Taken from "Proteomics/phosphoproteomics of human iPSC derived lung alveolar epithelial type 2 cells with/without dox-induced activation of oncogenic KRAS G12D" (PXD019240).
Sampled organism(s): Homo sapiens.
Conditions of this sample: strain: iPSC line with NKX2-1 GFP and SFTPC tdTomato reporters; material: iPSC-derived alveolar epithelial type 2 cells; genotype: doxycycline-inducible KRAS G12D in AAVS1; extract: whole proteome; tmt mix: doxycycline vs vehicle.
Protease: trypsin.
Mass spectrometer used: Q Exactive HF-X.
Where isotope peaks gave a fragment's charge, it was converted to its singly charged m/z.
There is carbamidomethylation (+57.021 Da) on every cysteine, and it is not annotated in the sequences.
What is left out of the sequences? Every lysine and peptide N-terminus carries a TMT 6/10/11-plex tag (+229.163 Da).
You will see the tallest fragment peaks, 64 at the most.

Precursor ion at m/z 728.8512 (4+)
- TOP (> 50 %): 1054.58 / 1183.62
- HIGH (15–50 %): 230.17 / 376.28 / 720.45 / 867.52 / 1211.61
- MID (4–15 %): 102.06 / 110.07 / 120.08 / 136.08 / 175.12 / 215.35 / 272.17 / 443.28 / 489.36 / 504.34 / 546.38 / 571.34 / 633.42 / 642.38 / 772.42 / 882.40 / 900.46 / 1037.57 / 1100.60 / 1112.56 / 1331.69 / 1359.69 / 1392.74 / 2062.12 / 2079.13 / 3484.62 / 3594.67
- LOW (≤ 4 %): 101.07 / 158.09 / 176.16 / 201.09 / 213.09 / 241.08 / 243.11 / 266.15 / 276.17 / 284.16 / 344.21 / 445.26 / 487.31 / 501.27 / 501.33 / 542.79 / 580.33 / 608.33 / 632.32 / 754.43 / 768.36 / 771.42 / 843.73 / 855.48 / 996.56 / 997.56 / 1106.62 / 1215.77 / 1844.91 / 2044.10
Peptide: QSYCNYNTGGQLEGNAATSYQK (90%)
Mods: only the fixed ones
Chemical formula: C118[13C]8H192N32[15N]2O43S
Calculated mass: 2911.3812 Da
Error: -1.9 ppm
Bond coverage: 9 of 21
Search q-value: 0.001
Species: Homo sapiens
Precursor neutral mass: 2911.376 Da
Order not fixed by the main ion series: Q1-S2, Y6-N15, S19-Y20
What each peak is: 101.07 -> immonium Q | 102.06 -> immonium E | 136.08 -> immonium Y | 230.17 -> cleaved tag | 376.28 -> y1 | 445.26 -> b2 | 487.31 -> y2-NH3 | 504.34 -> y2 | 580.33 -> a3 | 608.33 -> b3 | 754.43 -> y4 | 768.36 -> b4 | 855.48 -> y5 | 882.40 -> b5 | 997.56 -> y7 | 1392.74 -> y11-H2O